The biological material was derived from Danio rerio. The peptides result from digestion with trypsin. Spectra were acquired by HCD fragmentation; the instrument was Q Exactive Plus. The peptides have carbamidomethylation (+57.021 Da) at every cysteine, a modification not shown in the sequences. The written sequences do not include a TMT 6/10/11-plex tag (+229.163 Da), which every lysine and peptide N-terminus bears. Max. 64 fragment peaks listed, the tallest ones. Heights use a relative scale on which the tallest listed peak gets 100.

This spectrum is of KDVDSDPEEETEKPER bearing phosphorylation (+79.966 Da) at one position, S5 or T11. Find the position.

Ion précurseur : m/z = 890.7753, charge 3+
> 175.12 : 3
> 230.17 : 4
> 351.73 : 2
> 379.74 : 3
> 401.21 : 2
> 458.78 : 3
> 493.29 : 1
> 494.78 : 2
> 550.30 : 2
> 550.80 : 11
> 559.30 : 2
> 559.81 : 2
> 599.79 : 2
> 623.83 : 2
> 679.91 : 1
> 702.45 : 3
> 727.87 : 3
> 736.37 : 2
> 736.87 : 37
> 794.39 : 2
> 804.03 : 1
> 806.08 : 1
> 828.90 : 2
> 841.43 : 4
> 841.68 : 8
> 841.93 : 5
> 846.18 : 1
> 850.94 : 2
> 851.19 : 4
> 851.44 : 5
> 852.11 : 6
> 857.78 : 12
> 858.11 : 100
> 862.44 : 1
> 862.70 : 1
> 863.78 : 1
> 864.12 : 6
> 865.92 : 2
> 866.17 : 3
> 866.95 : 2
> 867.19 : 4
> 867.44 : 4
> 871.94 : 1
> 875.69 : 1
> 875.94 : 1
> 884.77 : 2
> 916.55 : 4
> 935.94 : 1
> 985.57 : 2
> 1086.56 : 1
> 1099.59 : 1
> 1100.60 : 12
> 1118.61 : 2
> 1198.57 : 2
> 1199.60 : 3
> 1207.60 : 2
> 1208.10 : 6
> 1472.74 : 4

Take b6 2+ at 599.79, y10 2+ at 736.87 and y10 at 1472.74: this evidence fits S5 and not T11. Assigned site S5: KDVDS[+79.9663]DPEEETEKPER.

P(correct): 0.99
Interpreted peaks:
y1 175.12
cleaved tag 230.17
b2 2+ 351.73
y4 2+ 379.74
y3 401.21
b4 2+ 458.78
b5-H3PO4 2+ 493.29
y6 2+ 494.78
y7-H2O 2+ 550.30
b6-H3PO4 2+ 550.80
y7 2+ 559.30
y7 2+ M+1 559.81
b6 2+ 599.79
y8 2+ 623.83
b2 702.45
y10-H2O 2+ 727.87
y10 2+ 736.87
y11 2+ 794.39
y12-H3PO4 2+ 828.90
parent-H3PO4 3+ 858.11
parent-H2O 3+ 884.77
b4 916.55
y14-H3PO4 2+ 935.94
b5-H3PO4 985.57
b13-H3PO4 2+ 1086.56
y7-H2O 1099.59
b6-H3PO4 1100.60
b6 1198.57
b15-H3PO4 2+ 1199.60
y10 1472.74